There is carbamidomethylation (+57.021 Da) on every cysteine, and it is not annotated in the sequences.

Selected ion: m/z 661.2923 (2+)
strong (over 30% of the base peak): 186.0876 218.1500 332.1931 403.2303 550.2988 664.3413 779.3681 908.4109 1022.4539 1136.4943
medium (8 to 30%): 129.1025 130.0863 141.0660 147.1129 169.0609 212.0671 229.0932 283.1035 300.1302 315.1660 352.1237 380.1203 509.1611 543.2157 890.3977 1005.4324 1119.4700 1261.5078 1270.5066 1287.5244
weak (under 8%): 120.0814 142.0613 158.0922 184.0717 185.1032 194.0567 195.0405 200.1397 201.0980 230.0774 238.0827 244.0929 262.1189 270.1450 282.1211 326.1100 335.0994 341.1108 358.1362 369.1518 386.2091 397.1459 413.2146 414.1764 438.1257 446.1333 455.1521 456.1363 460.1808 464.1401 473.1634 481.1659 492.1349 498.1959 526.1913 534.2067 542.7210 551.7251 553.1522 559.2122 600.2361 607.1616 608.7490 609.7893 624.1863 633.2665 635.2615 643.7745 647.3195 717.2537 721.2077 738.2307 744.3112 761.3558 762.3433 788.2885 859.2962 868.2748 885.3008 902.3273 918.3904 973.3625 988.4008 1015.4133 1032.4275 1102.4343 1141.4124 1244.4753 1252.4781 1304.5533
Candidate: ANNNEDNFANAK
Probability correct: 99%
Precursor mass error: +0.4 ppm | Cleavages seen: 10 of 11 | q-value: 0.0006 | Source protein: Tetratricopeptide TPR_2 repeat protein (Fjoh_2585, A5FGQ1) | Species: Flavobacterium johnsoniae | Order not shown by the fragments: A1-N2
Assignments: 147.1129: y1+ | 218.1500: y2+ | 332.1931: y3+ | 403.2303: y4+ | 550.2988: y5+ | 664.3413: y6+ | 779.3681: y7+ | 908.4109: y8+ | 1022.4539: y9+ | 1136.4943: y10+ | 186.0876: b2+ | 300.1302: b3+ | 414.1764: b4+ | 543.2157: b5+ | 129.1025: y1-H2O+ | 130.0863: y1-NH3+ | 200.1397: y2-H2O+ | 315.1660: y3-NH3+ | 647.3195: y6-NH3+ | 761.3558: y7-H2O+ | 762.3433: y7-NH3+ | 890.3977: y8-H2O+ | 1005.4324: y9-NH3+ | 1119.4700: y10-NH3+ | 169.0609: b2-NH3+ | 282.1211: b3-H2O+ | 283.1035: b3-NH3+ | 397.1459: b4-NH3+ | 526.1913: b5-NH3+ | 902.3273: b8-NH3+ | 973.3625: b9-NH3+ | 158.0922: a2+ | 201.0980: internal-NN-CO | 229.0932: internal-NN | 230.0774: internal-DN | 244.0929: internal-NE | 262.1189: internal-NF | 358.1362: internal-NNE | 473.1634: internal-NNED | 120.0814: Imm-F

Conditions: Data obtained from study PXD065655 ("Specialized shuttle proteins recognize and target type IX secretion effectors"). The material is from Flavobacterium johnsoniae. Sample details: strain: CJ1827 (streptomycin-resistant derivative of ATCC 17061); material: cell lysate; medium: Casitone Yeast Extract (CYE); extract: anti-GFP co-immunoprecipitation after DSSO cross-linking. The digest was prepared with trypsin. The instrument was Q Exactive Plus. Fragments with a clear isotope pattern were recalculated as singly charged ions.